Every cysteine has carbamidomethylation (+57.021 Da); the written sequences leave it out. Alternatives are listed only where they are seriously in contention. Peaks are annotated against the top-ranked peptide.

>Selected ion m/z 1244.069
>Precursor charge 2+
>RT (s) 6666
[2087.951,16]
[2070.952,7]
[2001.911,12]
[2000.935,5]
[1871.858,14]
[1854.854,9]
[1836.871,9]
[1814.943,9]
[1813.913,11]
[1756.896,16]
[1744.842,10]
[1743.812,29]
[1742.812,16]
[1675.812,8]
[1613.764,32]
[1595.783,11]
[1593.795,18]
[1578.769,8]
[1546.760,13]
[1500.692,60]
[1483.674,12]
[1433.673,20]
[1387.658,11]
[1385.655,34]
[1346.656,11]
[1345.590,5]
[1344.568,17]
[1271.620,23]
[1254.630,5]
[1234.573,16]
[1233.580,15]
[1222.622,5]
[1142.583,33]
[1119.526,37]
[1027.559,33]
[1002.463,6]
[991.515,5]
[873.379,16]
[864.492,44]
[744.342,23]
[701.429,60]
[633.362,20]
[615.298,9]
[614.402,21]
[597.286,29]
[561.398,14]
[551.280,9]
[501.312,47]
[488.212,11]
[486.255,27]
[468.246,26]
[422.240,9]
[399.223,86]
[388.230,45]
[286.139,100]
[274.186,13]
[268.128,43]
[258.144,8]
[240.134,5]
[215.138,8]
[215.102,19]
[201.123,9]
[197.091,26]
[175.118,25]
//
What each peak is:
- 175.12: y(1)+
- 274.19: y(2)+
- 388.23: y(3)+
- 501.31: y(4)+
- 614.40: y(5)+
- 701.43: y(6)+
- 864.49: y(7)+
- 1027.56: y(8)+
- 1142.58: y(9)+
- 1271.62: y(10)+
- 1385.66: y(11)+
- 1500.69: y(12)+
- 1613.76: y(13)+
- 1742.81: y(14)+
- 1871.86: y(15)+
- 2087.95: y(17)+
- 1345.59: b(12)+
- 1483.67: y(12)-NH3+
- 1595.78: y(13)-H2O+
- 1854.85: y(15)-NH3+
- 201.12: internal-LS
- 1743.81: y(14)+ isotope
Plausible peptides:
* [+43.0058]-ATALSEEELDNEDYYSLLNVR - high, 90%
Modifications: carbamylation on the N-terminus
Formula: C106H163N27O42
Monoisotopic mass: 2486.1449 Da
Bonds covered: 16 of 20
Source protein: DnaJ homolog subfamily C member 11 (DNAJC11, Q9NVH1)
Taxon: Homo sapiens
Neutral mass: 2486.123 Da
Order taken from the database: A1-L4, S5-E6

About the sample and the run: Sample from Homo sapiens. Protease: trypsin. Fragmented using HCD.